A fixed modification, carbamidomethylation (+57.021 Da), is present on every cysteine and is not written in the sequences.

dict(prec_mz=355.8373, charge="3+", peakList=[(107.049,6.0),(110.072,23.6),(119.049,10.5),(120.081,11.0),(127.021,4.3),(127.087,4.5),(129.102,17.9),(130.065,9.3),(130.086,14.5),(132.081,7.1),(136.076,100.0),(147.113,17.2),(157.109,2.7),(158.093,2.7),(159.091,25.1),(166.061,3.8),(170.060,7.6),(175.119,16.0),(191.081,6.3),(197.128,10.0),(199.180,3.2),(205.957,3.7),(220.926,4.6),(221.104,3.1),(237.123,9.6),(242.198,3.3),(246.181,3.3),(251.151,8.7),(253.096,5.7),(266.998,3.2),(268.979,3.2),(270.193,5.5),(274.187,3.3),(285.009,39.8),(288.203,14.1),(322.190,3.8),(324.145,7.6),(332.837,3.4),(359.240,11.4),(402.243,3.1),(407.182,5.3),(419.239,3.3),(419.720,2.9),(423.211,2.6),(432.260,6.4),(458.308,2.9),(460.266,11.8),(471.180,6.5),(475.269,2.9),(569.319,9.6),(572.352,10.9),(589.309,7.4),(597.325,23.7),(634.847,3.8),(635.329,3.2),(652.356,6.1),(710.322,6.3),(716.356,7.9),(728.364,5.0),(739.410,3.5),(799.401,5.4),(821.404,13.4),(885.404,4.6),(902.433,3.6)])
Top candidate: YWM[Oxidation]HWVK (confident)
Chemical formula: C53H68N12O10S | Theoretical neutral mass: 1064.4902 Da | Cleavages seen: 6 of 6 | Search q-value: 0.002 | Neutral mass: 1064.490 Da
Assigned peaks: imm. H (110.072); y1-H2O (129.102); y1-NH3 (130.086); imm. Y (136.076); y1 (147.113); imm. W (159.091); y2 (246.181); int. HWV (423.211); y3 (432.260); int. WM[Oxidation]H (471.180); y4 (569.319); y5-CH4SO (652.356); y5 (716.356); y6-NH3 (885.404); y6 (902.433)

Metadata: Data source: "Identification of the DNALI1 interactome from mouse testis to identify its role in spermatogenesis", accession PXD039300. In terms of species, the sample is from Mus musculus. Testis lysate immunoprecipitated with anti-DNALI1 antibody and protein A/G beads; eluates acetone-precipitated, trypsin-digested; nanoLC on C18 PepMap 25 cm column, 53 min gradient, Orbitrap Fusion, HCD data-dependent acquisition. Sample conditions: material: testis; genotype: wild type; treatment: anti-DNALI1 immunoprecipitation; extract: anti-DNALI1 immunoprecipitate; method: Orbitrap Fusion HCD DDA. The proteins were cleaved with trypsin. Where isotope peaks gave a fragment's charge, it was converted to its singly charged m/z.